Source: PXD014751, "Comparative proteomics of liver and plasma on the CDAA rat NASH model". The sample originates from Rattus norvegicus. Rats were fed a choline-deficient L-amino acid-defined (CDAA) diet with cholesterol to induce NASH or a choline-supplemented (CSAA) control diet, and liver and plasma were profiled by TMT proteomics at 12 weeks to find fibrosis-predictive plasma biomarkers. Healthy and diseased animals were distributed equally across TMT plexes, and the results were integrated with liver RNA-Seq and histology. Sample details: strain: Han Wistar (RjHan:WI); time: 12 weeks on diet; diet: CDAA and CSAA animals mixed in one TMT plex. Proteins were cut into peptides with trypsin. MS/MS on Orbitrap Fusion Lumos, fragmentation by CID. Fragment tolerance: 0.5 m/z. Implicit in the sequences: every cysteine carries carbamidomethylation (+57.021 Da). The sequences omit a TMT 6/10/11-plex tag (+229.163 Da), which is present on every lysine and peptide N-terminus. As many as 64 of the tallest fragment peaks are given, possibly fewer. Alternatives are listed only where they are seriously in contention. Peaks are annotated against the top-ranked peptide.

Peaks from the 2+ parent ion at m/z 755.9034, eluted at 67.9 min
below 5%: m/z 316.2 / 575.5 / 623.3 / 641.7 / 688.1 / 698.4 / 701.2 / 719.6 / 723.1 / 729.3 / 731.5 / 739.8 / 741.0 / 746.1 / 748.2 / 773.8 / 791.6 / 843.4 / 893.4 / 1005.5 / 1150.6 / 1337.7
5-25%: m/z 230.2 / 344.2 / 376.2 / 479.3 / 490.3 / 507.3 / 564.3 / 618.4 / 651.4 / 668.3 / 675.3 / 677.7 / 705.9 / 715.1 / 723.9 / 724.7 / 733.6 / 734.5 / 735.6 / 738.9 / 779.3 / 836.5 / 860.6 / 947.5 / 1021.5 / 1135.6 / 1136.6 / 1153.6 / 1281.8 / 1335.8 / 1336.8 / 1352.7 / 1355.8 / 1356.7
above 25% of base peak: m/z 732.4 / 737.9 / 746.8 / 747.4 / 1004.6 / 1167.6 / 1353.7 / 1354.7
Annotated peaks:
a1 316.2
b1 344.2
y1 376.2
a2 479.3
y2 or b2-NH3 490.3
b2 507.3
b3 564.3
y3 618.4
a4 623.3
b4 651.4
y4 675.3
y5 732.4
y5 M+1 733.6
parent-H2O^2+ 746.8
b5 779.3
b6 836.5
y6-NH3 843.4
y6 860.6
b7 893.4
y7 947.5
y8 1004.6
y8 M+1 1005.5
b8 1021.5
b9 1135.6
y9-NH3 1150.6
y9 1167.6
Suggested sequence: NYGSQGGQNK (very high)
Modifications: only the fixed ones; Chemical formula: C58[13C]8H105N17[15N]2O21; Calculated mass: 1509.7941 Da; Mass error: -1.3 ppm; Bond coverage: 9 of 9; Residues whose order the peaks leave open: none